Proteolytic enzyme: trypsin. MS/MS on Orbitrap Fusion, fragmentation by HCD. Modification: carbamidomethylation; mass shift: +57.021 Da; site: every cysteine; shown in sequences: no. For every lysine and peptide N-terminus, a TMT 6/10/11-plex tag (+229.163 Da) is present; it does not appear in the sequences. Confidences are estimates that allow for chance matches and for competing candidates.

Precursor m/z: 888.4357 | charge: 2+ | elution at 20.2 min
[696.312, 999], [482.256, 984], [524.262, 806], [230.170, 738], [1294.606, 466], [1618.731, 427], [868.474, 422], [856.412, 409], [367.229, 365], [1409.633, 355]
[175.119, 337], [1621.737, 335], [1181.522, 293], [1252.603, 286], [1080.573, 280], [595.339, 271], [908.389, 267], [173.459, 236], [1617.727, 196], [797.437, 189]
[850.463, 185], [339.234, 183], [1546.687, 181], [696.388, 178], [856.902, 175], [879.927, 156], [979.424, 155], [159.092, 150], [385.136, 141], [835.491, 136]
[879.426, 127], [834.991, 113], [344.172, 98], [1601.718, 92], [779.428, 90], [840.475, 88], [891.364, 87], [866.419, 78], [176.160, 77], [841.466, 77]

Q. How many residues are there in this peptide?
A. 13 residues long.

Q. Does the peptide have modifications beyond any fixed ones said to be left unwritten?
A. No modifications to list.

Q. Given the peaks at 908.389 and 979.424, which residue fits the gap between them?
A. The gap amounts to 71.035; the matching residue is alanine (A) at residue mass 71.037.

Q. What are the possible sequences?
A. HDITTAPDGDYWR [99%]

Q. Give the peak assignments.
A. immonium W = 159.092, y1 = 175.119, intact tag = 230.170, a1 = 339.234, y2-NH3 = 344.172, b1 = 367.229, int(PDGD) = 385.136, b2 = 482.256, y3 = 524.262, b3 = 595.339, y5 = 696.312, b4 = 696.388, b5-H2O = 779.428, b5 = 797.437, a6 = 840.475, b6-H2O = 850.463, b6 = 868.474, precursor-H2O++ = 879.426, precursor-H2O++ isotope = 879.927, y7-NH3 = 891.364, y7 = 908.389, y8 = 979.424, y10 = 1181.522, b10 = 1252.603, y11 = 1294.606, y12 = 1409.633

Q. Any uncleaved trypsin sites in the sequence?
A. Missed sites: 0.

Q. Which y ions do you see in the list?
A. y1, y3, y5, y7, y8, y10, y11 and y12.